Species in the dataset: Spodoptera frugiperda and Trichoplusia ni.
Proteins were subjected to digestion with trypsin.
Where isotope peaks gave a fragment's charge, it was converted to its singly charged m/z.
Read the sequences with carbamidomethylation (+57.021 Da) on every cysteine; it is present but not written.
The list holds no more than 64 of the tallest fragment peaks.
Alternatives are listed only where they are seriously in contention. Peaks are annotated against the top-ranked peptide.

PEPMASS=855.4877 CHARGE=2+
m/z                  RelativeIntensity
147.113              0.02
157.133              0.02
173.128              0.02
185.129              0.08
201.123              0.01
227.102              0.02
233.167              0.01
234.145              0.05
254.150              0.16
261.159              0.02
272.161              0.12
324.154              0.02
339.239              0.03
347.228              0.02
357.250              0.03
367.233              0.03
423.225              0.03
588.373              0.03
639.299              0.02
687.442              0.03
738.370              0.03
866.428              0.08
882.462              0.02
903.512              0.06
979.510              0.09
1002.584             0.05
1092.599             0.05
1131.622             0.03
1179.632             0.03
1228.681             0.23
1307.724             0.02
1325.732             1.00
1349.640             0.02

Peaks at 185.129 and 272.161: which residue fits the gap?
The observed gap, 87.032, agrees with the residue mass of serine (S), 87.032.

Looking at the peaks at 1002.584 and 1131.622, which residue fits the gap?
Observed difference: 129.038. Matching residue: glutamate (E). Residue mass: 129.043.

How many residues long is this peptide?
Residue count: 16.

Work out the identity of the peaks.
{"147.113": "y1 +K", "234.145": "y2 +S", "347.228": "y3 +L", "588.373": "y5 +QL", "687.442": "y6 +V", "903.512": "y8 +SE", "1002.584": "y9 +V", "1131.622": "y10 +E", "1228.681": "y11 +P", "1325.732": "y12 +P", "185.129": "b2 +IA", "272.161": "b3 +S", "1307.724": "y12-H2O", "254.150": "b3-H2O", "367.233": "b4-H2O", "157.133": "a2", "173.128": "int(SL-CO)", "201.123": "int(SL)", "227.102": "int(PE)", "324.154": "int(PPE)", "423.225": "int(PPEV)", "639.299": "int(PPEVSE)"}

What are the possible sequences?
#1 IASLPPEVSEVQLLSK (99%)

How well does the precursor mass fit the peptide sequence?
Computed m/z 855.4878, giving -0.1 ppm error.